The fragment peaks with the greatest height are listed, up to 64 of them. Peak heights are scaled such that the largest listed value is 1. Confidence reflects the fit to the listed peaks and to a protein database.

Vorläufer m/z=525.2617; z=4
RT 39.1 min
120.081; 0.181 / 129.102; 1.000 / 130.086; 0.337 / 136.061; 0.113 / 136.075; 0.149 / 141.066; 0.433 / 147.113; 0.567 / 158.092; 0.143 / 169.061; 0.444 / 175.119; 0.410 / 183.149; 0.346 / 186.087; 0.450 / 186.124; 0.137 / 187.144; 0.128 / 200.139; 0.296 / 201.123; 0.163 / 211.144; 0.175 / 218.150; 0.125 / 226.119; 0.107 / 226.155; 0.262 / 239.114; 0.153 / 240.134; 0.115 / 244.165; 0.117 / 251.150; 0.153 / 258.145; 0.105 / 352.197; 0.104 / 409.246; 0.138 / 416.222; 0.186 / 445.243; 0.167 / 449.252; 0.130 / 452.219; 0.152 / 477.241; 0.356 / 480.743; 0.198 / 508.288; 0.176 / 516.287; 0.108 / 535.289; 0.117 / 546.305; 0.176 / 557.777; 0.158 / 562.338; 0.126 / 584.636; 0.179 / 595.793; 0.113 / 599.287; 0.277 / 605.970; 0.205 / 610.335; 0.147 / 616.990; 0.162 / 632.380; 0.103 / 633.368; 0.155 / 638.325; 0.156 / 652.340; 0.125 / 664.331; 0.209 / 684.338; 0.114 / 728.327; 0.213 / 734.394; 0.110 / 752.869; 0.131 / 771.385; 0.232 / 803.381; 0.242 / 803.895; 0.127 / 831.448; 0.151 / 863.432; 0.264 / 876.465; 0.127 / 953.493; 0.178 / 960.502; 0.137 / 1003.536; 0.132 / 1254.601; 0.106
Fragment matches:
y1 +K: 147.113
y2 +A: 218.150
y4 +SM[Oxidation]: 452.219
y5 +F: 599.287
y6 +E: 728.327
y8++ +PK: 477.241
y12++: 684.338
y14++ +TH: 803.381
y16+++ +PI: 605.970
y17+++ +P: 638.325
b2 +AN: 186.087
y1-H2O: 129.102
y1-NH3: 130.086
y2-H2O: 200.139
y2-NH3: 201.123
y5-CH4SO: 535.289
y6-CH4SO: 664.331
y8-CH4SO++: 445.243
y14-CH4SO++: 771.385
b2-NH3: 169.061
a2: 158.092
int ITH: 352.197
int PPIT: 409.246
int PITH: 449.252
int PPITH: 546.305
int PITHL: 562.338
Imm-F: 120.081
ID: ANPPITHLGDEPKEFSM[Oxidation]AK [confident, 99%]
PTMs: oxidation on M17
Monoisotopic mass: 2097.0201 Da
Mass error: -1.1 ppm
Intensity explained: 52%
Species: Homo sapiens
Observed mass: 2097.018 Da
Residues whose order the peaks leave open: A1-N2, P4-I5, T6-H7, L8-E11, P12-K13, S16-M17

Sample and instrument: The specimen is from Homo sapiens. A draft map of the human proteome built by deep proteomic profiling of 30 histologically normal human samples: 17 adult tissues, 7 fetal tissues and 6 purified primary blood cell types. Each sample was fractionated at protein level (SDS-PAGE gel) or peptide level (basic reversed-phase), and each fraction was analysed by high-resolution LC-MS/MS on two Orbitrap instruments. Protease: trypsin. Peptides were fragmented with HCD.